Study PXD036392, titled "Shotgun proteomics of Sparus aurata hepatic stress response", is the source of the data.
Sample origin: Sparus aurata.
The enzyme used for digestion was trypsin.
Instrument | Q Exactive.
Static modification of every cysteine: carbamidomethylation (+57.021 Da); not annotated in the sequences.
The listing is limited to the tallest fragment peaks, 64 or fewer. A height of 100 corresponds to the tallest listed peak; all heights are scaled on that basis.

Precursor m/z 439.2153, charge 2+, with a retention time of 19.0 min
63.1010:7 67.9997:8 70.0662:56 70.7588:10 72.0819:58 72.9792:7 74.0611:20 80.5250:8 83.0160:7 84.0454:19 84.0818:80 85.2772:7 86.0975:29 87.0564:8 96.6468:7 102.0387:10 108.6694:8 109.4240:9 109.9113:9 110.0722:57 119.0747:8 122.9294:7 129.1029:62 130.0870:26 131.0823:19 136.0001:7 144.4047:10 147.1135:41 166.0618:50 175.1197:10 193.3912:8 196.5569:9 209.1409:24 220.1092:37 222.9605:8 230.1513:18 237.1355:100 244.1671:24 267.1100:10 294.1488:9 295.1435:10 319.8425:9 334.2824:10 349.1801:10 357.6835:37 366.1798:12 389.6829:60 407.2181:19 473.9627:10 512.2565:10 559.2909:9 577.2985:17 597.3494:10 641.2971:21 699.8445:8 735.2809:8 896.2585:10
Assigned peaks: b2+ = 237.1355, immonium K-NH3 = 84.0818, y1-H2O+ = 129.1029, y6++ = 389.6829, immonium V = 72.0819, immonium H = 110.0722, y1+ = 147.1135, y6-CH4SO++ = 357.6835, y1-NH3+ = 130.0870, a2+ = 209.1409, y5+ = 641.2971, prec-CH4SO++ = 407.2181, immonium E-H2O = 84.0454, y2-CH4SO+ = 230.1513, y5-CH4SO+ = 577.2985, b3+ = 366.1798, y4+ = 512.2565, y2+ = 294.1488
Top candidate: VHEFAM[Oxidation]K 0.99
PTMs: oxidation on M6 | Monoisotopic mass: 876.4164 Da | Explained intensity: 57% | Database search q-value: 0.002 | From protein: Probable imidazolonepropionase (AMDHD1, A0A671WWB4) | Protein positions: 97-103